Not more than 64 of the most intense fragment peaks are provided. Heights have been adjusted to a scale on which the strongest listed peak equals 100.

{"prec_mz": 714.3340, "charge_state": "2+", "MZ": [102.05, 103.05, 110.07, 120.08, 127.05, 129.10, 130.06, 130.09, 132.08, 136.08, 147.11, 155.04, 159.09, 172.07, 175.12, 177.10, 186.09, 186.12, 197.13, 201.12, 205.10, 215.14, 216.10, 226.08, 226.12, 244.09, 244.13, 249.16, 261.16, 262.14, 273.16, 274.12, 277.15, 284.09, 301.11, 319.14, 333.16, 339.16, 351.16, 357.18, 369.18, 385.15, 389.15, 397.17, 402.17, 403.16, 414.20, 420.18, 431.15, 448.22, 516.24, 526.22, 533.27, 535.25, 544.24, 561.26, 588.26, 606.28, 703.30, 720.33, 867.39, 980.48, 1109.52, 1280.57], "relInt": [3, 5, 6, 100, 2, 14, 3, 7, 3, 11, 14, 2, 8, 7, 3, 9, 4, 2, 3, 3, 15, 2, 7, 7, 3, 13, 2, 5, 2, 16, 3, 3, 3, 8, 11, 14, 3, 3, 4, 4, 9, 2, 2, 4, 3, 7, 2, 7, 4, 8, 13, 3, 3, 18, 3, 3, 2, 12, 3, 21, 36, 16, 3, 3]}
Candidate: FGNEIFNASWN(+0.98)K
Estimated probability: 99%
Alternative assignments: nothing close
Calculated monoisotopic mass: 1426.6517 Da; Intensity explained: 78%; Bonds covered: 11 of 11; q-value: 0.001; Protein: Glucose-6-phosphate 1-dehydrogenase (DASC09_029560, A0AAV5QLX3); Stretches of unproven order: none
Ion assignments: 120.08 Imm-F, 867.39 y7, 720.33 y6, 535.25 y4, 980.48 y8, 262.14 y2, 205.10 b2, 319.14 b3, 147.11 y1, 129.10 y1-H2O, 244.09 int NE, 606.28 y5, 301.11 int GNE, 177.10 a2, 448.22 y3, 159.09 Imm-W, 172.07 int GN, 226.08 int NE-H2O, 216.10 int NE-CO, 420.18 int FNAS, 130.09 y1-NH3, 357.18 int NEI, 431.15 b4-NH3, 186.09 int NA, 339.16 int NEI-H2O, 274.12 int SW, 102.05 Imm-E, 333.16 int FNA, 561.26 b5, 1280.57 y11, 544.24 b5-NH3, 703.30 y6-NH3, 533.27 a5, 1109.52 y9, 261.16 int IF, 244.13 y2-H2O, 389.15 int SWN(+0.98), 414.20 int GNEI

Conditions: The analysed material came from Saccharomycopsis capsularis. Cells scraped from sporulation plates; PreOmics iST lysis, reduction, alkylation, LysC/trypsin digestion, with or without iST fractionation; C18 nanoLC (60 or 180 min) on Q Exactive, data-dependent top-12 HCD. Sample details: strain: CBS 5064; material: cells; treatment: sporulation conditions; medium: YM agar; time: 24 days at 25 °C. Protein digestion was performed with trypsin. Spectrometer: Q Exactive. The peak lists were processed by MaxQuant, which moves fragments of known charge to their 1+ m/z.